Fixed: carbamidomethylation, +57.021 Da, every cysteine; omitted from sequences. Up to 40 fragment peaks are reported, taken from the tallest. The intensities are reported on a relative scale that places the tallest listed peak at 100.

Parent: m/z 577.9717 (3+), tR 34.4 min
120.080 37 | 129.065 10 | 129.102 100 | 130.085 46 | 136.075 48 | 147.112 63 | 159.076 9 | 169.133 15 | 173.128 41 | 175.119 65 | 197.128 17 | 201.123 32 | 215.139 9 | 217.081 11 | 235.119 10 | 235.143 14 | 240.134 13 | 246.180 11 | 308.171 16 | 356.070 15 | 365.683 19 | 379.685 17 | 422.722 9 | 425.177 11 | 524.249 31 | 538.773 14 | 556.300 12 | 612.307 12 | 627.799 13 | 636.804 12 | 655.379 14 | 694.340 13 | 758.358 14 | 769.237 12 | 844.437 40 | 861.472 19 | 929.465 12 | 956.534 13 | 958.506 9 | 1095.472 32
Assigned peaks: y1 +K = 147.11, y2 +V = 246.18, y9 = 861.47, y11++ +HL = 556.30, b2 +TD = 217.08, b4 +AH = 425.18, b5 +V = 524.25, b7 +PH = 758.36, b7++ = 379.69, b13++ = 636.80, y1-H2O = 129.10, y1-NH3 = 130.09, y9-NH3 = 844.44, y9-NH3++ = 422.72, y10-H2O = 956.53, b13-H2O++ = 627.80, internal AHV = 308.17
Suggested sequence: TDAHVPHLGAGDTITVK, 99%
Modifications: none
Molecular formula: C75H122N22O25
Intensity explained: 48%
Cleavages seen: 9 of 16

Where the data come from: organism=Toxoplasma gondii GT1. Toxoplasma gondii tachyzoites with the rhoptry kinase RON13 knocked down were compared with parental parasites. RON4 was immunoprecipitated and analysed by mass spectrometry to study the RON complex. The study aims to show how RON13 affects phosphorylation and invasion. Cleaved with trypsin. Instrument used: Q Exactive Plus.